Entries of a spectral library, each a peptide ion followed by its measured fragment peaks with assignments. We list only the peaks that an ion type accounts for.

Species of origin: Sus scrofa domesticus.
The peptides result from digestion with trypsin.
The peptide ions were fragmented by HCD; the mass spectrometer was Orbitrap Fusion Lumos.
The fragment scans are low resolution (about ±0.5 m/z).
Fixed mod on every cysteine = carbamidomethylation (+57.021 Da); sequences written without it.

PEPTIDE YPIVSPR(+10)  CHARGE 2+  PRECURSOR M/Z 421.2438
185.2, Intensität 8 <y1>
233.1, Intensität 19 <a2>
261.2, Intensität 17 <b2>
264.2, Intensität 7 <y2-H2O>
282.1, Intensität 6 <y2>
339.9, Intensität 100 <y6++>
351.2, Intensität 3 <y3-H2O>
369.1, Intensität 19 <y3>
374.1, Intensität 4 <b3>
468.3, Intensität 86 <y4>
469.3, Intensität 15 <y4 iso1>
581.3, Intensität 75 <y5>
582.2, Intensität 17 <y5 iso1>
678.3, Intensität 28 <y6>
679.3, Intensität 10 <y6 iso1>
How sure: 0.99